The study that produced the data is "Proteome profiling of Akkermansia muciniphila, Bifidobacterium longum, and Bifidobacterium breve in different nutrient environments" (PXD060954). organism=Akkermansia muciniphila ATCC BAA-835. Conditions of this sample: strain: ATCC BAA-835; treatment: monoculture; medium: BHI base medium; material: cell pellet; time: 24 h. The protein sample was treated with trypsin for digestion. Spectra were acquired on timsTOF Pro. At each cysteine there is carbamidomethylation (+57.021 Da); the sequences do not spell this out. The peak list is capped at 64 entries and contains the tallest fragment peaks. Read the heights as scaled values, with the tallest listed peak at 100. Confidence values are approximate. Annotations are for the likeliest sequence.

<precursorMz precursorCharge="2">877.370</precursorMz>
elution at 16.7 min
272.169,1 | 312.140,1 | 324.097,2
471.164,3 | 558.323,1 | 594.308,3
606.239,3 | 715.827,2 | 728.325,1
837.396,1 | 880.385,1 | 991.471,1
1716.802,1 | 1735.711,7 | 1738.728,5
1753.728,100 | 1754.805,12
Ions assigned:
- y2, 272.169
- b2, 324.097
- b3, 471.164
- y5, 594.308
- y12²⁺, 715.827
- y9, 991.471
- prec, 1753.728
Assignment: YCFYENPGEHNAPR
Probability: 90%
Mods: only the fixed ones
Molecular formula: C77H104N22O24S
Calculated mass: 1752.7315 Da
Bonds covered: 5 of 13
Organism: Akkermansia muciniphila
Neutral mass: 1752.725 Da